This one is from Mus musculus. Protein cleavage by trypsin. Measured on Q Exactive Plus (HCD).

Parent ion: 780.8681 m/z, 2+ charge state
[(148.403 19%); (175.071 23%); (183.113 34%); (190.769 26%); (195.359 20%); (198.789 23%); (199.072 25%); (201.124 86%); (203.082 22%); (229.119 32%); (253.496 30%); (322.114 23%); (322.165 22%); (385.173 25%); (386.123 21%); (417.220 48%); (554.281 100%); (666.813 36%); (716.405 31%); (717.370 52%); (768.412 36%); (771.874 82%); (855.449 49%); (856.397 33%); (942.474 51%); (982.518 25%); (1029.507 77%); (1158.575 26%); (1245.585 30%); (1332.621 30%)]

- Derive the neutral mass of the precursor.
  Applying (m/z − 1.00728) × 2 yields 1559.722 Da.

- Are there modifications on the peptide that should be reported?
  No modification to report.

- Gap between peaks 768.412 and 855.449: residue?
  Delta = 87.037; match: serine (S) (residue mass 87.032).

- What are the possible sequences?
  EVSSESSSTLHNQR (99%)

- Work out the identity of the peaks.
  554.281 y4, 201.124 a2, 1029.507 y9, 942.474 y8, 855.449 y7, 417.220 y3, 666.813 y12^2, 768.412 y6, 229.119 b2, 1245.585 y11, 1332.621 y12, 385.173 b4-18, 175.071 int(SS)

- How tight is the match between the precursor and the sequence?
  The expected m/z is 780.8661, making the error +2.6 ppm.

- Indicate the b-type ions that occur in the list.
  b2.

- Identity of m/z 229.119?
  m/z 229.119 is assigned as b2, that is, the first 2 residues (EV), charge 1+.